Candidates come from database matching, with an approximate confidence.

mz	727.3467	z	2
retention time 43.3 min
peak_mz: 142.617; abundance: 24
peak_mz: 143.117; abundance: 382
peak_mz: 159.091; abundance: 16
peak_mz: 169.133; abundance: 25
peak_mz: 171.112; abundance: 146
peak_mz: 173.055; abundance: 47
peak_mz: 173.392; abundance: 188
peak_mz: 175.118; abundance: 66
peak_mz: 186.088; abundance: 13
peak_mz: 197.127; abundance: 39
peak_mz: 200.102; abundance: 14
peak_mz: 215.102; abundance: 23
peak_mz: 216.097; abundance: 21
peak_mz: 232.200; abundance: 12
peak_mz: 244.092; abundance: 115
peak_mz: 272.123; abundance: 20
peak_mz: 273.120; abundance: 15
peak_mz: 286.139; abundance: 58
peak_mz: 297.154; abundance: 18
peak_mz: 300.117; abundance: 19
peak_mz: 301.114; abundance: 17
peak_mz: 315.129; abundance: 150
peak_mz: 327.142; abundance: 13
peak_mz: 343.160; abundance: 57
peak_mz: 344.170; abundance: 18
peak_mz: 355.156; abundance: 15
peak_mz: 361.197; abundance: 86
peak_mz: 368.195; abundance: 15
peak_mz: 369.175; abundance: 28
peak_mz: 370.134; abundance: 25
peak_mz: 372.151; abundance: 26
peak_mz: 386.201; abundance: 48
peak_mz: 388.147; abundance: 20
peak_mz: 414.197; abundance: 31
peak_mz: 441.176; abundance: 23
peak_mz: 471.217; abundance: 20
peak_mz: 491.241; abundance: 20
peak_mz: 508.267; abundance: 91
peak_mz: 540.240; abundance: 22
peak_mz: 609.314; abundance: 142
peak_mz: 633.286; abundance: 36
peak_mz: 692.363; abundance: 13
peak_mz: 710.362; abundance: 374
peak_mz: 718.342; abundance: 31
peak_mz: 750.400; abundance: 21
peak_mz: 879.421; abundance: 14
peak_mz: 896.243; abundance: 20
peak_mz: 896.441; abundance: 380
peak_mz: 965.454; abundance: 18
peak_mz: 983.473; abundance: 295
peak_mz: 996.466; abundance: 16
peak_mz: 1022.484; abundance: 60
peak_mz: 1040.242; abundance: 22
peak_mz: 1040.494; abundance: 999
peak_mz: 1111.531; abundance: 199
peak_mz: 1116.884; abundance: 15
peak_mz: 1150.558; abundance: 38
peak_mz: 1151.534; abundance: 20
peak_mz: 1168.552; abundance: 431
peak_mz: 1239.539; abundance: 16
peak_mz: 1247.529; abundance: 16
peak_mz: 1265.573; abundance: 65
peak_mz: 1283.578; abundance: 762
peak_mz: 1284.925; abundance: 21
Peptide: AVDGAGSWTTFWR (prob. 99%)
Elemental formula: C67H92N18O19 | Intensity explained: 86% | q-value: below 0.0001 | From protein: Trehalose transport system permease protein SugA (sugA, A0A0D8FTE5) | Position in protein: 212-224 | Species: Ferrimicrobium acidiphilum | Neutral mass: 1452.679 Da | Peptide ends: one end was not made by the enzyme | Residues whose order the peaks leave open: A1-V2
What each peak is:
peak_mz: 142.617; abundance: 24; ion: ?
peak_mz: 143.117; abundance: 382; ion: a2+
peak_mz: 159.091; abundance: 16; ion: immonium W
peak_mz: 169.133; abundance: 25; ion: ?
peak_mz: 171.112; abundance: 146; ion: b2+
peak_mz: 173.055; abundance: 47; ion: internal-DG
peak_mz: 173.392; abundance: 188; ion: ?
peak_mz: 175.118; abundance: 66; ion: y1+
peak_mz: 186.088; abundance: 13; ion: internal-GAG
peak_mz: 197.127; abundance: 39; ion: ?
peak_mz: 200.102; abundance: 14; ion: ?
peak_mz: 215.102; abundance: 23; ion: internal-VD
peak_mz: 216.097; abundance: 21; ion: internal-AGS
peak_mz: 232.200; abundance: 12; ion: ?
peak_mz: 244.092; abundance: 115; ion: internal-DGA
peak_mz: 272.123; abundance: 20; ion: internal-VDG
peak_mz: 273.120; abundance: 15; ion: internal-GAGS
peak_mz: 286.139; abundance: 58; ion: b3+
peak_mz: 297.154; abundance: 18; ion: ?
peak_mz: 300.117; abundance: 19; ion: ?
peak_mz: 301.114; abundance: 17; ion: internal-DGAG
peak_mz: 315.129; abundance: 150; ion: ?
peak_mz: 327.142; abundance: 13; ion: ?
peak_mz: 343.160; abundance: 57; ion: b4+
peak_mz: 344.170; abundance: 18; ion: y2-NH3+
peak_mz: 355.156; abundance: 15; ion: ?
peak_mz: 361.197; abundance: 86; ion: y2+
peak_mz: 368.195; abundance: 15; ion: ?
peak_mz: 369.175; abundance: 28; ion: ?
peak_mz: 370.134; abundance: 25; ion: ?
peak_mz: 372.151; abundance: 26; ion: ?
peak_mz: 386.201; abundance: 48; ion: a5+
peak_mz: 388.147; abundance: 20; ion: ?
peak_mz: 414.197; abundance: 31; ion: b5+
peak_mz: 441.176; abundance: 23; ion: ?
peak_mz: 471.217; abundance: 20; ion: b6+
peak_mz: 491.241; abundance: 20; ion: y3-NH3+
peak_mz: 508.267; abundance: 91; ion: y3+
peak_mz: 540.240; abundance: 22; ion: b7-H2O+
peak_mz: 609.314; abundance: 142; ion: y4+
peak_mz: 633.286; abundance: 36; ion: y11-H2O++
peak_mz: 692.363; abundance: 13; ion: ?
peak_mz: 710.362; abundance: 374; ion: y5+
peak_mz: 718.342; abundance: 31; ion: prec-H2O++
peak_mz: 750.400; abundance: 21; ion: ?
peak_mz: 879.421; abundance: 14; ion: y6-NH3+
peak_mz: 896.243; abundance: 20; ion: ?
peak_mz: 896.441; abundance: 380; ion: y6+
peak_mz: 965.454; abundance: 18; ion: y7-H2O+
peak_mz: 983.473; abundance: 295; ion: y7+
peak_mz: 996.466; abundance: 16; ion: ?
peak_mz: 1022.484; abundance: 60; ion: y8-H2O+
peak_mz: 1040.242; abundance: 22; ion: ?
peak_mz: 1040.494; abundance: 999; ion: y8+
peak_mz: 1111.531; abundance: 199; ion: y9+
peak_mz: 1116.884; abundance: 15; ion: ?
peak_mz: 1150.558; abundance: 38; ion: ?
peak_mz: 1151.534; abundance: 20; ion: y10-NH3+
peak_mz: 1168.552; abundance: 431; ion: y10+
peak_mz: 1239.539; abundance: 16; ion: ?
peak_mz: 1247.529; abundance: 16; ion: ?
peak_mz: 1265.573; abundance: 65; ion: y11-H2O+
peak_mz: 1283.578; abundance: 762; ion: y11+
peak_mz: 1284.925; abundance: 21; ion: ?

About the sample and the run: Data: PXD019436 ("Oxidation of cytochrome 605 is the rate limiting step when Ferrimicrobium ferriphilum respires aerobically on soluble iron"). Organism: Ferrimicrobium acidiphilum DSM 19497. The sample: run type: fraction series; strain: DSM 19497; material: cells; fraction: basic reverse phase fraction 02. The protease used was trypsin. The mass spectrometer used was Orbitrap Fusion, with HCD as the fragmentation method.